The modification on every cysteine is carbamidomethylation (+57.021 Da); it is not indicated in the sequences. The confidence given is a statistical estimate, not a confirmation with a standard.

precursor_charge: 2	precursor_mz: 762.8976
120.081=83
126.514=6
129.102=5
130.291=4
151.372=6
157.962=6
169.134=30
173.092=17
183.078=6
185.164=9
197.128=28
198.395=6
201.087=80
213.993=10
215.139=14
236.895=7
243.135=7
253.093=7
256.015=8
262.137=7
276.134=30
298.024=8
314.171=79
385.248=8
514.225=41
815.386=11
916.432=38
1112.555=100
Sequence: AEIVPVTTTVHDDK [99%]
Modifications: none; Theoretical neutral mass: 1523.7831 Da; Cleavages seen: 7 of 13; Protein's organism: Homo sapiens; Precursor neutral mass: 1523.781 Da; Order taken from the database: A1-E2, P5-V6, T8-V10, H11-D12, D13-K14
Annotation: 129.102: y(1)-H2O | 169.134: internal VP-CO | 173.092: a(2) | 183.078: b(2)-H2O | 197.128: internal VP | 201.087: b(2) | 215.139: internal EI-CO | 243.135: internal EI | 253.093: internal HD | 262.137: y(2) | 314.171: b(3) | 514.225: y(4) | 815.386: y(7) | 916.432: y(8) | 1112.555: y(10)

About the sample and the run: The origin of the sample is Homo sapiens. The experiment used HCD for fragmentation.